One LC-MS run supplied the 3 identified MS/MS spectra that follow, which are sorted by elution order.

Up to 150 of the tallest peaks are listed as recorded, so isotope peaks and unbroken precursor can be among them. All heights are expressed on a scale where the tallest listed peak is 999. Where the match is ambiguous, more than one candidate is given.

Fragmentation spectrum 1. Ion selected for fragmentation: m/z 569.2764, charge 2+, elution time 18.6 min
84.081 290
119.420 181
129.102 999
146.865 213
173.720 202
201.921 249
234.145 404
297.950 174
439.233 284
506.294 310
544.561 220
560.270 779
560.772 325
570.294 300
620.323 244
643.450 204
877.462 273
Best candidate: EMKEDGTLSK 0.90
Mods: none
Elemental formula: C46H80N12O19S
Error: -0.1 ppm
Backbone bonds with an ion: 3 of 9
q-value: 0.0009
Protein match: Cystine ABC transporter (Substrate-binding lipoprotein) (BATR1942_20480, A0ABM5M4V6)
Protein's organism: Bacillus atrophaeus
Precursor neutral mass: 1136.538 Da
Fragment annotation: 84.081: K-NH3 immonium, 129.102: y1-H2O, 234.145: y2, 439.233: y8++, 560.270: precursor-H2O++, 560.772: precursor-H2O++ 13C, 620.323: y6, 877.462: y8

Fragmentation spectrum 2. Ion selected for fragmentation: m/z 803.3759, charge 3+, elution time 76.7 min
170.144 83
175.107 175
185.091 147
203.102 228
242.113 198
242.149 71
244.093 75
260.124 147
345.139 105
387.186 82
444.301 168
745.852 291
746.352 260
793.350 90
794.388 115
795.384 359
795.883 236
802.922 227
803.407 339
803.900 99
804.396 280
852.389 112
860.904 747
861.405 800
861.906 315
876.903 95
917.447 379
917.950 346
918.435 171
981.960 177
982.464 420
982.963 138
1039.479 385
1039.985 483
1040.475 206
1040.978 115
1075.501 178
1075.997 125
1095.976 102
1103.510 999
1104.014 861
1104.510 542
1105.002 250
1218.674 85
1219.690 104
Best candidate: TTGADEIMVNSETFEHSDRLR 0.90
Mods: none
Elemental formula: C99H158N30O38S
Error: -0.6 ppm
Backbone bonds with an ion: 9 of 20
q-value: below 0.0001
Protein match: Alkanal monooxygenase (BATR1942_14975, A0ABN3ZI04)
Protein's organism: Bacillus atrophaeus
Precursor neutral mass: 2407.106 Da
Fragment annotation: 175.107: a2, 185.091: b2-H2O, 203.102: b2, 242.113: b3-H2O, 244.093: internal GAD, 260.124: b3, 345.139: internal TGAD, 444.301: y3, 745.852: y12++, 746.352: y12++ 13C, 795.384: y13++, 795.883: y13++ 13C, 852.389: y14-NH3++, 860.904: y14++, 861.405: y14++ 13C, 861.906: y14++ 13C2, 917.447: y15++, 917.950: y15++ 13C, 981.960: y16++, 1039.479: y17++, 1039.985: y17++ 13C, 1103.510: y19++, 1104.014: y19++ 13C, 1104.510: y19++ 13C2, 1105.002: y19++ 13C3

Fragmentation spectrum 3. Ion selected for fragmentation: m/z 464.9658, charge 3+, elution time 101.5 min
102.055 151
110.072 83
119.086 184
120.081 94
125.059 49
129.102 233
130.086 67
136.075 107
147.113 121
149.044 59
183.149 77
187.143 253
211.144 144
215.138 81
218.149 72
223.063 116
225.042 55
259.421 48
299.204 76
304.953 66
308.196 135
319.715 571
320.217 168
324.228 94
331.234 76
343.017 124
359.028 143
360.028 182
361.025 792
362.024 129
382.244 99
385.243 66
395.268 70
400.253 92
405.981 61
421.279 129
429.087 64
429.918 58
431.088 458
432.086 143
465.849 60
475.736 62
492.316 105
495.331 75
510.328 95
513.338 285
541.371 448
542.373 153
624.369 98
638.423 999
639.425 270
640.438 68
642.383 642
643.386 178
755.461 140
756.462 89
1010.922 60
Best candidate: KGITLELPPIIAK 0.99
Mods: none
Elemental formula: C66H117N15O17
Error: +0.3 ppm
Backbone bonds with an ion: 9 of 12
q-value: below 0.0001
Protein match: UPF0354 protein BATR1942_12720 (BATR1942_12720, A0ABN3ZEP5)
Protein's organism: Bacillus atrophaeus
Precursor neutral mass: 1391.876 Da
Fragment annotation: 102.055: E immonium, 129.102: y1-H2O, 130.086: y1-NH3, 147.113: y1, 183.149: internal LP-CO, 187.143: internal IT-CO, 211.144: internal LP, 215.138: internal IT, 218.149: y2, 299.204: b3, 308.196: internal LPP, 319.715: y6++, 320.217: y6++ 13C, 324.228: internal PII, 331.234: y3, 382.244: b4-H2O, 385.243: internal GITL, 400.253: b4, 421.279: internal LPPI, 492.316: internal PPIIA, 495.331: b5-H2O, 513.338: b5, 541.371: y5, 542.373: y5 13C, 624.369: b6-H2O, 638.423: y6, 639.425: y6 13C, 642.383: b6, 643.386: b6 13C, 755.461: b7, 756.462: b7 13C

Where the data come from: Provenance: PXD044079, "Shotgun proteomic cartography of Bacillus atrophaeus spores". Species sampled: Bacillus atrophaeus ATCC 9372. The sample: strain: ATCC 9372; material: spores; extract: SDS-PAGE single band, trypsin digest. The digesting enzyme was trypsin. Instrument = Q Exactive HF.